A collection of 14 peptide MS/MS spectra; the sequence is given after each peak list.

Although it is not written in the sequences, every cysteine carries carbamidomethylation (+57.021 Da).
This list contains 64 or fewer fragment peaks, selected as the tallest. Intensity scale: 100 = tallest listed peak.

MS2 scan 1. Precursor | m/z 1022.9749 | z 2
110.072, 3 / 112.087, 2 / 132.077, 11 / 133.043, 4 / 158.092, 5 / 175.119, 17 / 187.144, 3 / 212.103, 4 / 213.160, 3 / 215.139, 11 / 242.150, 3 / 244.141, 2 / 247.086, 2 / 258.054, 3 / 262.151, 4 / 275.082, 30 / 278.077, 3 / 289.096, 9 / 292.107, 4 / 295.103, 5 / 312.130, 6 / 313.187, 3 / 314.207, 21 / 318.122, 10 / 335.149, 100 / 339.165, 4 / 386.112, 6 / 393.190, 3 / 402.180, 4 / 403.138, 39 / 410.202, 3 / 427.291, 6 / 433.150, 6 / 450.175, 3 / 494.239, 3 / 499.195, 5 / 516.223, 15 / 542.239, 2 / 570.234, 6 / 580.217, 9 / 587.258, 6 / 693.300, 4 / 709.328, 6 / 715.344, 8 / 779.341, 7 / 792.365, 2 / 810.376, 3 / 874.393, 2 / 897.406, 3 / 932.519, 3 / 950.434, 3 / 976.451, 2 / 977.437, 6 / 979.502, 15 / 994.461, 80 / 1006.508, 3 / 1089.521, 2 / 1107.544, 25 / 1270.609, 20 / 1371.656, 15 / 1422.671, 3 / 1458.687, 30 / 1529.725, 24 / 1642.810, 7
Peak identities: y9+ at 994.461, b3+ at 403.138, b2+ at 275.082, y13+ at 1458.687, y10+ at 1107.544, y14+ at 1529.725, y11+ at 1270.609, y1+ at 175.119, b4+ at 516.223, y12+ at 1371.656, internal CQ at 289.096, y15+ at 1642.810, y9-NH3+ at 977.437, y6+ at 709.328, b3-NH3+ at 386.112, b5-NH3+ at 570.234, b5+ at 587.258, b4-NH3+ at 499.195, y1-NH3+ at 158.092, internal CQL at 402.180, C(cam) immonium at 133.043, y2+ at 262.151, internal QL at 242.150, y3+ at 393.190, y8+ at 897.406, internal QLA at 313.187, b2-NH3+ at 258.054, y7+ at 810.376, y4+ at 494.239, y9-H2O+ at 976.451, a2+ at 247.086, R-NH3 immonium at 112.087, y2-H2O+ at 244.141, y7-H2O+ at 792.365
Peptide matches:
  NCQLASTYLPSTSQTMSR [near certain]
Mass error: -0.1 ppm; Explained intensity: 60%; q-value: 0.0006

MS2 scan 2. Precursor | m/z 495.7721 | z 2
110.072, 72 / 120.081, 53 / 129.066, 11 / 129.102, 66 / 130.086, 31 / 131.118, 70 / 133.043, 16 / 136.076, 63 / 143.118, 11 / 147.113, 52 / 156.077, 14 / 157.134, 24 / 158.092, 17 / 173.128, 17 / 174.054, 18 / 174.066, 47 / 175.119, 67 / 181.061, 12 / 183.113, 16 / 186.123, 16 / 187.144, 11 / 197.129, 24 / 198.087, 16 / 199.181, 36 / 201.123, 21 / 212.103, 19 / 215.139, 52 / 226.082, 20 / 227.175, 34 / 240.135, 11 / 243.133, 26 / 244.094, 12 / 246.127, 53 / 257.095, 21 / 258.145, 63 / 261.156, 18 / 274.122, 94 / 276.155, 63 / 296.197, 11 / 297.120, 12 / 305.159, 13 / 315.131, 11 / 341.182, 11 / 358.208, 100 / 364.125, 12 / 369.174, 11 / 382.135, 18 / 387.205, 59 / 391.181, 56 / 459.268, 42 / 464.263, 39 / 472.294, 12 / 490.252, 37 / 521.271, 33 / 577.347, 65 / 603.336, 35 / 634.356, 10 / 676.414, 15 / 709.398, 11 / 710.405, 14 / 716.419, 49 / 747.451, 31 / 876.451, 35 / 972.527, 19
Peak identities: y1+ at 175.119, y5+ at 577.347, F immonium at 120.081, y4+ at 464.263, y7+ at 747.451, b2-H2O+ at 226.082, y1-NH3+ at 158.092, y6+ at 676.414, y2-NH3+ at 305.159, b3-H2O+ at 297.120, b2+ at 244.094, b3+ at 315.131
Peptide matches:
  QDAVIAAFR [near certain]
Mass error: +0.2 ppm; Explained intensity: 17%; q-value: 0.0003

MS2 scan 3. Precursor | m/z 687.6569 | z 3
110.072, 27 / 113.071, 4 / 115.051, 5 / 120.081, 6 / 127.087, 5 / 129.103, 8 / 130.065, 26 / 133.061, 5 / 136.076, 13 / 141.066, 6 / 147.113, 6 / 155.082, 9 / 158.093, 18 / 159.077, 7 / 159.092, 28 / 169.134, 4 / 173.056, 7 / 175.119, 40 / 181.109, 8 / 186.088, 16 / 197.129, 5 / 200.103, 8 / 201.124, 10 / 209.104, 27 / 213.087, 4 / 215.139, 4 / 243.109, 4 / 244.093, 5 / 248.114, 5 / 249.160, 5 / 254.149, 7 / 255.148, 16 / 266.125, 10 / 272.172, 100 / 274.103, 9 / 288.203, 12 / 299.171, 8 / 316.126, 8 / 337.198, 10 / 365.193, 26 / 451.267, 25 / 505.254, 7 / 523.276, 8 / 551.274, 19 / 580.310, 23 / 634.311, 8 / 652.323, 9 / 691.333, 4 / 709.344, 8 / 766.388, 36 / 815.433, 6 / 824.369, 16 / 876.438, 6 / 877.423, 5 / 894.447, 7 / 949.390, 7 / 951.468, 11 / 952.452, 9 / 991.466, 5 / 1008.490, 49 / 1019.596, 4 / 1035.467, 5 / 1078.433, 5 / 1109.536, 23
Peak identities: y8+ at 1008.490, y1+ at 175.119, y5+ at 766.388, W immonium at 159.092, H immonium at 110.072, b2+ at 209.104, b4+ at 365.193, y3+ at 451.267, y4+ at 580.310, y9+ at 1109.536, b5+ at 551.274, y1-NH3+ at 158.093, b8+ at 824.369, internal GQ at 186.088, Y immonium at 136.076, y2+ at 288.203, y7+ at 951.468, a4+ at 337.198, b3+ at 266.125, b6+ at 652.323, internal TGD at 274.103, a2+ at 181.109, b7+ at 709.344, b6-H2O+ at 634.311, a5+ at 523.276, y6+ at 894.447, internal TG at 159.077, internal GD at 173.056, y6-H2O+ at 876.438, internal TG-H2O at 141.066, internal DQ at 244.093, b3-H2O+ at 248.114, y8-NH3+ at 991.466, b10-H2O+ at 1035.467, internal GG at 115.051, y6-NH3+ at 877.423, b7-H2O+ at 691.333, internal GGQ at 243.109
Peptide matches:
  HAGVWTGDQTGGQWEYIR [near certain]
Mass error: -0.6 ppm; Explained intensity: 66%; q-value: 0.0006

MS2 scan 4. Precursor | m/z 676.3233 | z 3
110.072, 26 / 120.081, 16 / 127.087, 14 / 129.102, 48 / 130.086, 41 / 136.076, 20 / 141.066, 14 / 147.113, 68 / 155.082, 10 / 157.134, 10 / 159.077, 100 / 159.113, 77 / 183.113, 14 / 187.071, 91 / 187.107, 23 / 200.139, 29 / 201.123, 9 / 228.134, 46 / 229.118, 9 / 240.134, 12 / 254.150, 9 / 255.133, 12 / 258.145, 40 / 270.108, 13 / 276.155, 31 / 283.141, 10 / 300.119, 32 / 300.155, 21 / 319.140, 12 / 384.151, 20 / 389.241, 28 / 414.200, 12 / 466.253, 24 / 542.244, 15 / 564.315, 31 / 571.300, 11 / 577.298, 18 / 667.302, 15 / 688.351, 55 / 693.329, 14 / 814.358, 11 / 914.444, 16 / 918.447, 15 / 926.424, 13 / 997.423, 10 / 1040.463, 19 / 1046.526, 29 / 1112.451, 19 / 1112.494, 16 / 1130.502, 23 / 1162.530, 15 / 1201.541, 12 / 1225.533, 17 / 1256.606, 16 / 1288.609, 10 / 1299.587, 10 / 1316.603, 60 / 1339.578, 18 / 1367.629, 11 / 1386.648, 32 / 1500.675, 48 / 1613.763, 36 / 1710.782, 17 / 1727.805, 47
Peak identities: a2+ at 159.077, b2+ at 187.071, y1+ at 147.113, y6+ at 688.351, y1-H2O+ at 129.102, y13+ at 1500.675, y15+ at 1727.805, internal LN at 228.134, y1-NH3+ at 130.086, y2-H2O+ at 258.145, y14+ at 1613.763, internal PSD at 300.119, y2+ at 276.155, internal LN-CO at 200.139, y3+ at 389.241, b3+ at 300.155, y15-NH3+ at 1710.782, y8+ at 914.444, y11+ at 1256.606, internal PSDLE at 542.244, y12++ at 693.329, b4+ at 414.200, y12-H2O+ at 1367.629, y10++ at 571.300, internal LD-CO at 201.123, internal LD at 229.118
Peptide matches:
  DALNLDEDRAPEPSDLEK [near certain]
Mass error: -0.5 ppm; Explained intensity: 55%; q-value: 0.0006

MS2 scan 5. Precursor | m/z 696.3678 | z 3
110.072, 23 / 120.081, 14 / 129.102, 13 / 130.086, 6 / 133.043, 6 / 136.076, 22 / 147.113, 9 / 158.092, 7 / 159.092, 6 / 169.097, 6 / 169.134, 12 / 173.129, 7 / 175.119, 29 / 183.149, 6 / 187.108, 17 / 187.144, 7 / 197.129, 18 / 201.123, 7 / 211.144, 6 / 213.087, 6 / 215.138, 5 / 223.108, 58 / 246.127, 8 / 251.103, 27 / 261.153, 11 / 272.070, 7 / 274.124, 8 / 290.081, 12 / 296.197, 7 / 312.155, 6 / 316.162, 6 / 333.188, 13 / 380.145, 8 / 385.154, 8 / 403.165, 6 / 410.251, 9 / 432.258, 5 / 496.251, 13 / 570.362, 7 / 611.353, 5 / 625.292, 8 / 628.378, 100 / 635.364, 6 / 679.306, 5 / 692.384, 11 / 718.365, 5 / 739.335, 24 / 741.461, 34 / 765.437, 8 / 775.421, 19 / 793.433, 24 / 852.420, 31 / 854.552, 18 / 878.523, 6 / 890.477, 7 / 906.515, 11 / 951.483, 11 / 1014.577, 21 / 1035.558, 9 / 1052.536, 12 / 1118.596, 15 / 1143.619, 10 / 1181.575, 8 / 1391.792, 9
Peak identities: y7+ at 852.420, y1+ at 175.119, b9+ at 793.433, y6+ at 739.335, Y immonium at 136.076, b9-H2O+ at 775.421, b12-H2O+ at 1118.596, y3+ at 333.188, y4+ at 496.251, y9+ at 1052.536, y8+ at 951.483, b8+ at 692.384, b10+ at 906.515, b11+ at 1035.558, b4+ at 410.251, y10+ at 1181.575, a9+ at 765.437, y5+ at 625.292, y1-NH3+ at 158.092, b7+ at 635.364, y3-NH3+ at 316.162, a10+ at 878.523
Peptide matches:
  GRPVPAGGTLETVLNEYASR [near certain]
Mass error: +0.4 ppm; Explained intensity: 35%; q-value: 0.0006

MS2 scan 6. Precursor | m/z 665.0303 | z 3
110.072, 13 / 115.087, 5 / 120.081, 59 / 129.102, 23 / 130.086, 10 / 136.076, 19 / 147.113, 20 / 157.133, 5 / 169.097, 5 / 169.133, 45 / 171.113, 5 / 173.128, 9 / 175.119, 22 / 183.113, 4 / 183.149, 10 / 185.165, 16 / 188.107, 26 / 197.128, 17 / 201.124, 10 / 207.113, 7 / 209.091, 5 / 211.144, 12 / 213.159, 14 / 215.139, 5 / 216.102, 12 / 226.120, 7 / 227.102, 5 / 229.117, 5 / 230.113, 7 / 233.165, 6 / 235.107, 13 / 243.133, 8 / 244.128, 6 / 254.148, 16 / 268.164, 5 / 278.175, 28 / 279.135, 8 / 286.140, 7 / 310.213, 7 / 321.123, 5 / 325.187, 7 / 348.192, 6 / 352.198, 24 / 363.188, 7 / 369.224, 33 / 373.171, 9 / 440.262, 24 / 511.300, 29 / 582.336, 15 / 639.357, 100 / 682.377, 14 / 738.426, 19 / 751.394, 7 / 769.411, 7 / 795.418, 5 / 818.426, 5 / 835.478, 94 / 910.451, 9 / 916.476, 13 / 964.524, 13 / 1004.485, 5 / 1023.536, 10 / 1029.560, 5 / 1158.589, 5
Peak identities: y7+ at 639.357, y9+ at 835.478, F immonium at 120.081, internal PV-CO at 169.133, y3+ at 369.224, y5+ at 511.300, y4+ at 440.262, y3-NH3+ at 352.198, y1+ at 175.119, y8+ at 738.426, internal PV at 197.128, internal LV-CO at 185.165, internal PVG at 254.148, y6+ at 582.336, b6+ at 682.377, internal LV at 213.159, b8+ at 916.476, internal SF at 235.107, y10+ at 964.524, internal PL at 211.144, internal PL-CO at 183.149, b3+ at 373.171, internal LE at 243.133, b7-H2O+ at 751.394, b7+ at 769.411, internal PVGA at 325.187, internal PLV at 310.213, b2-H2O+ at 226.120, internal SF-CO at 207.113, internal SFL at 348.192, b2+ at 244.128, b2-NH3+ at 227.102, b9+ at 1029.560, internal LE-CO at 215.139, internal AP at 169.097
Peptide matches:
  DKEPLVSFLEPVGAAAPPR [near certain]
Mass error: +0.5 ppm; Explained intensity: 71%; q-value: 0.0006

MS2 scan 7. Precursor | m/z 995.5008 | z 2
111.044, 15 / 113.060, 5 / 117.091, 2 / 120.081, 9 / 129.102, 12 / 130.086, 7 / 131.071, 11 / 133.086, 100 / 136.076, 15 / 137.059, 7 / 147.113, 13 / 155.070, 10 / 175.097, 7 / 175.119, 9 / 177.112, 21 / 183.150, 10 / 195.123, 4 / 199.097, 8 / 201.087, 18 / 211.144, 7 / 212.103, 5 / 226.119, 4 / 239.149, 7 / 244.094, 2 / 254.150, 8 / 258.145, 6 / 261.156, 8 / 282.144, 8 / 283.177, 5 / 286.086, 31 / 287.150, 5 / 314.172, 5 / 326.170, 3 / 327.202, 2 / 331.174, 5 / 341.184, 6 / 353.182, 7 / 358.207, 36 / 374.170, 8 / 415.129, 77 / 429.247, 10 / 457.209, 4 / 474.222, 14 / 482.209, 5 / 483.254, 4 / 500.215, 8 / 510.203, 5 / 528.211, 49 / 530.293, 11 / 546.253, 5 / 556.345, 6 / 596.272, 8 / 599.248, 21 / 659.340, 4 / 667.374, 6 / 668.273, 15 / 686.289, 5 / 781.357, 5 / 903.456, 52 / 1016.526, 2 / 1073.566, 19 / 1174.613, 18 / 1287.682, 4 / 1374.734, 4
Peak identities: y8+ at 903.456, y3+ at 358.207, y10+ at 1073.566, y11+ at 1174.613, y1+ at 147.113, y1-H2O+ at 129.102, y5+ at 530.293, y4+ at 429.247, F immonium at 120.081, y2+ at 261.156, internal PFE at 374.170, y1-NH3+ at 130.086, y3-NH3+ at 341.184, internal PFETA at 546.253, internal AEI at 314.172, y6+ at 659.340, y12+ at 1287.682, y13+ at 1374.734, y9+ at 1016.526
Peptide matches:
  CAAEIASLTGIPFETAPNK [very likely]
  CAAEIASITGIPFETAPNK [long shot]
Mass error: -0.3 ppm; Explained intensity: 29%; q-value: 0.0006

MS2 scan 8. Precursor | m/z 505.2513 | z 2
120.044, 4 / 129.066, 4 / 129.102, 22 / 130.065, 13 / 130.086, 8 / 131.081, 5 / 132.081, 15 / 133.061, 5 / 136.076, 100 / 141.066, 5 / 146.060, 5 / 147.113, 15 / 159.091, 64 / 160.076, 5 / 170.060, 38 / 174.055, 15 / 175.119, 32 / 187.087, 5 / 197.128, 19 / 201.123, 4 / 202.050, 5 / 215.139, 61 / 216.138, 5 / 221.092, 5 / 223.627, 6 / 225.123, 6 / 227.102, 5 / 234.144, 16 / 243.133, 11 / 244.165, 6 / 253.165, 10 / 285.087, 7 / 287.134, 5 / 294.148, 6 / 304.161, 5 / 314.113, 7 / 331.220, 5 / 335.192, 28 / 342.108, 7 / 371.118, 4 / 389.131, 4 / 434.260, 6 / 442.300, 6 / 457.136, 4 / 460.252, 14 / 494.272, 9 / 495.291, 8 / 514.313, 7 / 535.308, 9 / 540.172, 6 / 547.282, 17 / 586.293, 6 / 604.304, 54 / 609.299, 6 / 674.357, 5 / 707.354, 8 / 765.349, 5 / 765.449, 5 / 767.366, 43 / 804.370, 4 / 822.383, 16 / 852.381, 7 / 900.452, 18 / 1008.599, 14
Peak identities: Y immonium at 136.076, a2+ at 215.139, y6+ at 604.304, y7+ at 767.366, y1+ at 175.119, y5+ at 547.282, y4+ at 460.252, b2+ at 243.133, b2-H2O+ at 225.123, y6-H2O+ at 586.293, internal YG at 221.092, y2+ at 304.161, y2-NH3+ at 287.134
Peptide matches:
  ELYGSGVER [near certain]
Mass error: +0.4 ppm; Explained intensity: 41%; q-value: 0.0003

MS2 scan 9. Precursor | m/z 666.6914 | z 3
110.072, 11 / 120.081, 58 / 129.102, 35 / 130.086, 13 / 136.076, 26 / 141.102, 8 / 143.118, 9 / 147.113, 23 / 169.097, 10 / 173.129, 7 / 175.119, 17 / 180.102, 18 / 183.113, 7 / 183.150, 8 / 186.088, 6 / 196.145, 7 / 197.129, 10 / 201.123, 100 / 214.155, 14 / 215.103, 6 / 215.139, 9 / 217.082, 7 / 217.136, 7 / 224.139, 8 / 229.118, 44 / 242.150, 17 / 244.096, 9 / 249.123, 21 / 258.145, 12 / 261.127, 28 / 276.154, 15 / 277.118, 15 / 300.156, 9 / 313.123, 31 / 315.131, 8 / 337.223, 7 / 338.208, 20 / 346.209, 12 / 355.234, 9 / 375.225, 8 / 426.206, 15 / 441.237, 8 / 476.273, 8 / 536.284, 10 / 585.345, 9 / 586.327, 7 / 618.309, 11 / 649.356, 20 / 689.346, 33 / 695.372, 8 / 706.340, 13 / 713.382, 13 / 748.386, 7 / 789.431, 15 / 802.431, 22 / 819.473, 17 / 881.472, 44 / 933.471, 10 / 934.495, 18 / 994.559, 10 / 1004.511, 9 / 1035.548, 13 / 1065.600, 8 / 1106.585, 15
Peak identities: b9+ at 881.472, y1-H2O+ at 129.102, y6+ at 689.346, y1+ at 147.113, y7+ at 802.431, y2+ at 276.154, b7+ at 713.382, y1-NH3+ at 130.086, y2-H2O+ at 258.145, y5+ at 618.309, b10+ at 994.559, y8+ at 933.471, y9+ at 1004.511, b11+ at 1065.600, y3+ at 375.225, internal ANE at 315.131, b7-H2O+ at 695.372, b9++ at 441.237
Peptide matches:
  ASLKPESPALAMLANEVEK [near certain]
Mass error: +1.0 ppm; Explained intensity: 28%; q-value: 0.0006

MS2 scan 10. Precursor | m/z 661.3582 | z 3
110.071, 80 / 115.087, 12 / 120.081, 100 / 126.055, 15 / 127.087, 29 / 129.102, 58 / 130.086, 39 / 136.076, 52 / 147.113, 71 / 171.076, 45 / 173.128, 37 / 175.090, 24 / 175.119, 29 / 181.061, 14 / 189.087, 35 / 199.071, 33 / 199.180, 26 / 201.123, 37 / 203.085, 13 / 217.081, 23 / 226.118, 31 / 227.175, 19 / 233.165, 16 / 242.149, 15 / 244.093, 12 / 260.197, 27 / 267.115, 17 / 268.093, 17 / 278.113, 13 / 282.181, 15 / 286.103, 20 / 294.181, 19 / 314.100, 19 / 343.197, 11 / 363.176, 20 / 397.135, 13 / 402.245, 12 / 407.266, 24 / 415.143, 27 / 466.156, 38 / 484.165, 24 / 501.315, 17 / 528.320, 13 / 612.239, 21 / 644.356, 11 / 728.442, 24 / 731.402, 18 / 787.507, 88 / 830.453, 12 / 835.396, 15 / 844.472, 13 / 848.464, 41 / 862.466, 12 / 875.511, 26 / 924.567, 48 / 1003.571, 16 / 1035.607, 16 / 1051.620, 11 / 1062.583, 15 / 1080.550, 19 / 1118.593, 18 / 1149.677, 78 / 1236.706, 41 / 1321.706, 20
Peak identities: F immonium at 120.081, y7+ at 787.507, H immonium at 110.071, y10+ at 1149.677, y1+ at 147.113, y1-H2O+ at 129.102, y8+ at 924.567, y11+ at 1236.706, y1-NH3+ at 130.086, internal SI at 201.123, internal SI-CO at 173.128, a2+ at 189.087, b2-H2O+ at 199.071, internal PQ at 226.118, y2+ at 260.197, b4-H2O+ at 415.143, internal IL-CO at 199.180, y3+ at 407.266, b2+ at 217.081, internal PQH at 363.176, b3-H2O+ at 314.100, internal IL at 227.175, y9-NH3+ at 1035.607, internal PAI at 282.181, internal PAIVF at 528.320
Peptide matches:
  ESDTSILSPQHPAIVFLK [very likely]
Mass error: +0.4 ppm; Explained intensity: 57%; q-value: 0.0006; Organism: Spodoptera frugiperda

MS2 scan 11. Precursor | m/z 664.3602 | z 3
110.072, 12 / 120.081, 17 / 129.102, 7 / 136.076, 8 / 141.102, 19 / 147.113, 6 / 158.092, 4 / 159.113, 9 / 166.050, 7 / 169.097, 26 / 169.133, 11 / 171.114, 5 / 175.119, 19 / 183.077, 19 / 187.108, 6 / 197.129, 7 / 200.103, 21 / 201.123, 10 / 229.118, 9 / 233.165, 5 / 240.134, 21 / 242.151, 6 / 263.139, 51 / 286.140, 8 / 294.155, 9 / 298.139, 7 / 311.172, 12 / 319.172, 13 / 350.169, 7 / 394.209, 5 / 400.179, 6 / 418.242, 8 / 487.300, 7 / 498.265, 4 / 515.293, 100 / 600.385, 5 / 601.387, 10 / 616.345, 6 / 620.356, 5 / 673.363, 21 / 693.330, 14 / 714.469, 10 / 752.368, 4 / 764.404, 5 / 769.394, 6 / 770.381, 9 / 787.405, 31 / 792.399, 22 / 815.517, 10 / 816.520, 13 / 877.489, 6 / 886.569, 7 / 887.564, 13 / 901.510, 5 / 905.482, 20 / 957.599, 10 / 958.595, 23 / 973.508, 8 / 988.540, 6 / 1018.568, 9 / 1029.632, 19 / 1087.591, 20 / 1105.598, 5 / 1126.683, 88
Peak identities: y5+ at 515.293, y8+ at 787.405, b8+ at 792.399, y7+ at 673.363, b9+ at 905.482, b11-H2O+ at 1087.591, y1+ at 175.119, b7+ at 693.330, y3+ at 319.172, H immonium at 110.072, internal VGH at 294.155, b10+ at 1018.568, y8-NH3+ at 770.381, y4+ at 418.242, b3+ at 286.140, y10+ at 973.508, a9+ at 877.489, b4+ at 400.179, y8-H2O+ at 769.394, y6+ at 616.345, b11+ at 1105.598, a8+ at 764.404, y8++ at 394.209, y5-NH3+ at 498.265, y1-NH3+ at 158.092
Peptide matches:
  DGINVGHVLLSVNGTPVSGR [near certain]
Mass error: -0.4 ppm; Explained intensity: 41%; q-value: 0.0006; Organism: Spodoptera frugiperda

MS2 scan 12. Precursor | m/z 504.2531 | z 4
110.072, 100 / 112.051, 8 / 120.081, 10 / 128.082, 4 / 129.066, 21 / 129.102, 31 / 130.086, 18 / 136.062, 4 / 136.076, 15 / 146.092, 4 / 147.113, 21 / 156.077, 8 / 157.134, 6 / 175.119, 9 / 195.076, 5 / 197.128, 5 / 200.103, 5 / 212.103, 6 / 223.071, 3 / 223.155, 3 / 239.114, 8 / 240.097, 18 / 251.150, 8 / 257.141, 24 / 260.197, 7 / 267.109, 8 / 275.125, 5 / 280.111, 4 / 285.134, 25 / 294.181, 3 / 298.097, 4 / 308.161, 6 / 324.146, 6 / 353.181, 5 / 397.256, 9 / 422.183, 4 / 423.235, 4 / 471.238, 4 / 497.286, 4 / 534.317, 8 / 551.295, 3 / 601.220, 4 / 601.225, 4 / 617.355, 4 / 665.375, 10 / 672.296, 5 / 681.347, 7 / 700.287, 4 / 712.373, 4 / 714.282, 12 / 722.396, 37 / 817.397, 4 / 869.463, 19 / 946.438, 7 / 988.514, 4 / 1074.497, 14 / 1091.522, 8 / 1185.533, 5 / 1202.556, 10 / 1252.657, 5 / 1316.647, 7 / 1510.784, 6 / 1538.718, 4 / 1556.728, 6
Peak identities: H immonium at 110.072, y1-H2O+ at 129.102, y1+ at 147.113, y1-NH3+ at 130.086, b2-NH3+ at 240.097, b9-H2O+ at 1074.497, b10-H2O+ at 1202.556, y3+ at 397.256, y4+ at 534.317, b2-H2O+ at 239.114, y10+ at 1316.647, b8-H2O+ at 946.438, y2+ at 260.197, y5+ at 681.347, y12-NH3+ at 1556.728, b3-NH3+ at 353.181, y10-CH4SO+ at 1252.657, y5-CH4SO+ at 617.355, b7-H2O+ at 817.397, b4-H2O+ at 423.235, b5-H2O+ at 551.295
Peptide matches:
  QQLAQEHEQQLM(+15.99)HHLK [very likely]
Mass error: -0.9 ppm; Explained intensity: 46%; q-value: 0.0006

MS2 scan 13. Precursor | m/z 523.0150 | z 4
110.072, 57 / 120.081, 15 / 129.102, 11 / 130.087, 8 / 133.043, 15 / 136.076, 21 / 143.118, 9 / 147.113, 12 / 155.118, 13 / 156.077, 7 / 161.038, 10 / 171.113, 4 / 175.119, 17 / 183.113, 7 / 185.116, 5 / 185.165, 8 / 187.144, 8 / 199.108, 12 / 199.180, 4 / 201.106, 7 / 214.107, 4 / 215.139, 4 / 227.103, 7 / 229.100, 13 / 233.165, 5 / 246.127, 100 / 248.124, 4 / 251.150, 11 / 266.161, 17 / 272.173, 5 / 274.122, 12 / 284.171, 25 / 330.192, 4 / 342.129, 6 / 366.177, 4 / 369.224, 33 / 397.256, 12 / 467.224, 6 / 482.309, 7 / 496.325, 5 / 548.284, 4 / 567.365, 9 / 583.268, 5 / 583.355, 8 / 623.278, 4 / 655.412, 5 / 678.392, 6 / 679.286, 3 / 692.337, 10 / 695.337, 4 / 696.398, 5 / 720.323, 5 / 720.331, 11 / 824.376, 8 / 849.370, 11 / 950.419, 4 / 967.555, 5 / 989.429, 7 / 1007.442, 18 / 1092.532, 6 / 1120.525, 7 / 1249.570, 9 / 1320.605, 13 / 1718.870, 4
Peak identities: a2+ at 246.127, H immonium at 110.072, y2+ at 284.171, y2-H2O+ at 266.161, a1+ at 133.043, b2+ at 274.122, y3+ at 397.256, y1+ at 147.113, y1-H2O+ at 129.102, internal PEDQLH at 720.331, y5+ at 567.365, y1-NH3+ at 130.087, y6-H2O+ at 678.392, internal PED at 342.129, y6+ at 696.398, y9+ at 967.555, y4+ at 496.325, internal PEDQL at 583.268, y15+ at 1718.870
Peptide matches:
  CLPEDQLHETGLEAVIHK [near certain]
Mass error: -0.0 ppm; Explained intensity: 46%; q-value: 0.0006

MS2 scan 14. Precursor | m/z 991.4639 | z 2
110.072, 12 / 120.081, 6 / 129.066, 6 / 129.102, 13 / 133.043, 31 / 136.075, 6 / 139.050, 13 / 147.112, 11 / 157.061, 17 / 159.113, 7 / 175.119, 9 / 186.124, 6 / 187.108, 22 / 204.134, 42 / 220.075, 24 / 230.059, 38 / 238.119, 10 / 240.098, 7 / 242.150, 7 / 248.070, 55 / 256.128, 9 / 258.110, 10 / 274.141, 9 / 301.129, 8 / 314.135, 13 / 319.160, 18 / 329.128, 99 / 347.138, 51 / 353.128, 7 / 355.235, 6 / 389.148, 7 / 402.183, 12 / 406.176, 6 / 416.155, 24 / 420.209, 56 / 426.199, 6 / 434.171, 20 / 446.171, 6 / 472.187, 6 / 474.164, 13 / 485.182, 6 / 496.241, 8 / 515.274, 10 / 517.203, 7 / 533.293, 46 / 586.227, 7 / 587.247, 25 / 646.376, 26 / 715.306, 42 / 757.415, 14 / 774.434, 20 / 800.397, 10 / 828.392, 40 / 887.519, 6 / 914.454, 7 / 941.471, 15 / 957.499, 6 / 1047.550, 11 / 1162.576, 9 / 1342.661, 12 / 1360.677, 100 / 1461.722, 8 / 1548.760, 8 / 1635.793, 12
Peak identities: y12+ at 1360.677, b3-H2O+ at 329.128, y4+ at 420.209, b2+ at 248.070, b3+ at 347.138, y5+ at 533.293, internal PTDCIQ at 715.306, y2+ at 204.134, b2-H2O+ at 230.059, a1+ at 133.043, y6+ at 646.376, internal PTDCI at 587.247, b4-H2O+ at 416.155, a2+ at 220.075, y2-NH3+ at 187.108, y7+ at 774.434, b4+ at 434.171, y3+ at 319.160, y7-NH3+ at 757.415, y1-H2O+ at 129.102, internal PTD at 314.135, internal PTDC at 474.164, internal CIQ at 402.183, y15+ at 1635.793, y12-H2O+ at 1342.661, y1+ at 147.112, y9+ at 1047.550, internal SVS at 274.141, y10+ at 1162.576, internal SVS-H2O at 256.128, y13+ at 1461.722, y14+ at 1548.760, internal DCIQ at 517.203, internal DCI at 389.148, internal IQ at 242.150, y8+ at 887.519, a4+ at 406.176, y2-H2O+ at 186.124, internal IQI at 355.235
Peptide matches:
  CSVSSTPTDCIQIITDGK [near certain]
Mass error: +0.0 ppm; Explained intensity: 79%; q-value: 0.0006

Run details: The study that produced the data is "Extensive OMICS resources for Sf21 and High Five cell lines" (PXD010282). Species in the dataset: Spodoptera frugiperda and Trichoplusia ni. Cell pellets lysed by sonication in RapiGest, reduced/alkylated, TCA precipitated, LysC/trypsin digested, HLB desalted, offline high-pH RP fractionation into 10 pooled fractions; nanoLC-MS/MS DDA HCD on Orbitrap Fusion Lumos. Proteolytic enzyme: trypsin. Note that fragments of known charge are reported as if singly charged.